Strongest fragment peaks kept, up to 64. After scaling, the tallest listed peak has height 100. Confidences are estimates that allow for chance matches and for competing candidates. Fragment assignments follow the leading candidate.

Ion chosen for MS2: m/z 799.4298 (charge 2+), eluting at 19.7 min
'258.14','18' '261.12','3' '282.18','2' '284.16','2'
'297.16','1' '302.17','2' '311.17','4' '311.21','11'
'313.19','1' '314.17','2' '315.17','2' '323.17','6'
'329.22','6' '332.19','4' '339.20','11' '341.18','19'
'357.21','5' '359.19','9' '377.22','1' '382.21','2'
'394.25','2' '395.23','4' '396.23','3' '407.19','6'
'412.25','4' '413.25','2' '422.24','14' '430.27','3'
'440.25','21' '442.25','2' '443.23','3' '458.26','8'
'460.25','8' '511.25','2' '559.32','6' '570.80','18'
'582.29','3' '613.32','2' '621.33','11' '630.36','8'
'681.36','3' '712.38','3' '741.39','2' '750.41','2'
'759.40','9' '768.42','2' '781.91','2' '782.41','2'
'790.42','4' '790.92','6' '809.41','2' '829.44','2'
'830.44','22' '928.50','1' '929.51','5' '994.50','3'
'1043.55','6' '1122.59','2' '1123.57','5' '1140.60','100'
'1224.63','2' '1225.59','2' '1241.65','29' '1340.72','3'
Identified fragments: 332.19 = y3; 460.25 = y4; 559.32 = y5; 630.36 = y6; 759.40 = y7; 830.44 = y8; 929.51 = y9; 1043.55 = y10; 1140.60 = y11; 570.80 = y11 2+; 1241.65 = y12; 621.33 = y12 2+; 1340.72 = y13; 258.14 = b3; 357.21 = b4; 458.26 = b5; 768.42 = b8; 315.17 = y3-NH3; 443.23 = y4-NH3; 741.39 = y7-H2O; 1122.59 = y11-H2O; 1123.57 = y11-NH3; 1224.63 = y12-NH3; 712.38 = y14-H2O 2+; 339.20 = b4-H2O; 440.25 = b5-H2O; 750.41 = b8-H2O; 329.22 = a4; 430.27 = a5; 790.42 = precursor-H2O 2+; 790.92 = precursor-NH3 2+; 284.16 = int(TVT-H2O); 302.17 = int(TVT); 311.17 = int(PNV); 359.19 = int(GTVT); 382.21 = int(PNVA); 511.25 = int(PNVAE); 582.29 = int(PNVAEA)
Interpretation: VGTVTPNVAEAVQNAK - 0.99
Molecular formula: C68H116N20O24
Theoretical neutral mass: 1596.8471 Da
Mass error: -1.3 ppm
Matched intensity: 78%
Cleavages seen: 11 of 15
Measured neutral mass: 1596.845 Da

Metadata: Enzyme: trypsin. Instrument: Orbitrap Exploris 480, HCD.